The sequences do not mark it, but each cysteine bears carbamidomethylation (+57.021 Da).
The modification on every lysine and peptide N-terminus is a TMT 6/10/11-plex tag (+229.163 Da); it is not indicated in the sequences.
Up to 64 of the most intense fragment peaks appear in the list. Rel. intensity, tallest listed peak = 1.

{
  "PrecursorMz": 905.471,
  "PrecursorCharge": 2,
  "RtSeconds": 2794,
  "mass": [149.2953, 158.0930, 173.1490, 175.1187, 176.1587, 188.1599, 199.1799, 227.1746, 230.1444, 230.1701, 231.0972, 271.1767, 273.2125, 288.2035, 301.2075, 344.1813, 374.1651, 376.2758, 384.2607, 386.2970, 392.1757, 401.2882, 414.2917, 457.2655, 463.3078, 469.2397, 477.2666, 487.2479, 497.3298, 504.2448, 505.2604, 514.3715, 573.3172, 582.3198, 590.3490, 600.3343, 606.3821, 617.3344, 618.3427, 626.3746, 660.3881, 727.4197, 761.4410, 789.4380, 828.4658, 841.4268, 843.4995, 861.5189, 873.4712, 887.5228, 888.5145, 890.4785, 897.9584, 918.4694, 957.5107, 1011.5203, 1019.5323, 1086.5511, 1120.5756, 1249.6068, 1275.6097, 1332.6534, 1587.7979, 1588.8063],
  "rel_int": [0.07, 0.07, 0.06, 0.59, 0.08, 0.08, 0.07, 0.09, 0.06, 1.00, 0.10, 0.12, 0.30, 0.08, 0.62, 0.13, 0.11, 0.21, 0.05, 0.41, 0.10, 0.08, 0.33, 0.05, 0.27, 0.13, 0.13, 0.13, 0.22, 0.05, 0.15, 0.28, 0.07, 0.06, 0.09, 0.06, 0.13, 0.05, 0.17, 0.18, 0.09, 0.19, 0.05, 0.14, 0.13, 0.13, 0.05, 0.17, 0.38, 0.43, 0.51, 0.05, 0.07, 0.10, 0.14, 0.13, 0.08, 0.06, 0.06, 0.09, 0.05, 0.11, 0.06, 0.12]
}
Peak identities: {"376.2758": "y1", "463.3078": "y2", "626.3746": "y3", "727.4197": "y4", "828.4658": "y5", "957.5107": "y6", "1086.5511": "y7", "1249.6068": "y8", "301.2075": "b1", "414.2917": "b2", "1332.6534": "y9-CH4SO", "497.3298": "b3-CH4SO", "660.3881": "b4-CH4SO", "789.4380": "b5-CH4SO", "1019.5323": "b7-CH4SO", "1120.5756": "b8-CH4SO", "273.2125": "a1", "386.2970": "a2", "873.4712": "precursor-CH4SO++", "230.1701": "cleaved tag"}
Candidate: AIM[Oxidation]YEETTYSK, 0.99
Chemical formula: C75[13C]8H130N14[15N]2O26S
Intensity explained: 48%
Bond coverage: 10 of 10
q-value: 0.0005
Precursor neutral mass: 1808.927 Da
Order not shown by the fragments: none

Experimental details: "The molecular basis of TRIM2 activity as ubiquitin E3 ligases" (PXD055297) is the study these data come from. Species in the dataset: Homo sapiens and Mus musculus. Recorded for this sample: method: TMT isobaric labelling, high pH reversed-phase fractionation, nanoLC-MS/MS DDA; fraction: fraction 10. Proteins were subjected to digestion with trypsin. Tandem mass spectra were obtained by HCD.